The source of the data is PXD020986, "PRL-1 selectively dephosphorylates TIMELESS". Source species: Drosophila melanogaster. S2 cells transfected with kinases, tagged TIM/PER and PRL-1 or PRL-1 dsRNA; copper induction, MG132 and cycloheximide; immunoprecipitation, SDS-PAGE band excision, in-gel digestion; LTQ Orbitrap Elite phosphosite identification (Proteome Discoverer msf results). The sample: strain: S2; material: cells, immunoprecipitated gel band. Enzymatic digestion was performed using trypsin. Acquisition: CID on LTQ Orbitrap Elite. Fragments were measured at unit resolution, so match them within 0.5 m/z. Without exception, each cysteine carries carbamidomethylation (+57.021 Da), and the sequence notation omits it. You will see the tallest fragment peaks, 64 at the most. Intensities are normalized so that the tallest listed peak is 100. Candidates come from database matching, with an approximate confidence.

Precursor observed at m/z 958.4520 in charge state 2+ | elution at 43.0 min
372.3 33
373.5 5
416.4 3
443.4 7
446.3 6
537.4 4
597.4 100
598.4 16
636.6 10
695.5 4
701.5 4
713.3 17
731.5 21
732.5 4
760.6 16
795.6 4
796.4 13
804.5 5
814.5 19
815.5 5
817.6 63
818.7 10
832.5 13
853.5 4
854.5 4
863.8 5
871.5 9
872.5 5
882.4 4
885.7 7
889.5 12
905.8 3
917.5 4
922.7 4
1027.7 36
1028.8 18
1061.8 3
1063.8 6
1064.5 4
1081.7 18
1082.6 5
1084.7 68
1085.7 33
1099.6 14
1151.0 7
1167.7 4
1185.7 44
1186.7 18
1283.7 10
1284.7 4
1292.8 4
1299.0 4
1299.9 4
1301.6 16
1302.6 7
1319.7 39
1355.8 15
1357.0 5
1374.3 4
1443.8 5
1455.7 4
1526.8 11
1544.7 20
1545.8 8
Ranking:
1) GDDGESGLTGPIGYPGAPGAK: 99%
Mods: none | Precursor error: -3.4 ppm | Share of listed intensity explained: 85% | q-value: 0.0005 | Protein match: Viking, isoform A (vkg, Q9VMV5)
Matched peaks: 372.3 = y4, 373.5 = y4 iso1, 443.4 = y5, 446.3 = a5, 597.4 = y7, 598.4 = y7 iso1, 713.3 = b8-H2O or y16-H2O(2+), 731.5 = b8, 732.5 = b8 iso1, 760.6 = y8, 804.5 = a9, 814.5 = b9-H2O, 815.5 = b9-H2O iso1, 817.6 = y9, 818.7 = y9 iso1, 832.5 = b9, 871.5 = b10-H2O, 872.5 = b10-H2O iso1, 889.5 = b10, 1027.7 = y11, 1028.8 = y11 iso1, 1081.7 = b12-H2O, 1082.6 = b12-H2O iso1, 1084.7 = y12, 1085.7 = y12 iso1, 1099.6 = b12, 1167.7 = y13-H2O, 1185.7 = y13, 1186.7 = y13 iso1, 1301.6 = b14-H2O, 1302.6 = b14-H2O iso1, 1319.7 = b14, 1355.8 = y15, 1357.0 = y15 iso1, 1455.7 = b16-H2O, 1526.8 = b17-H2O, 1544.7 = b17, 1545.8 = b17 iso1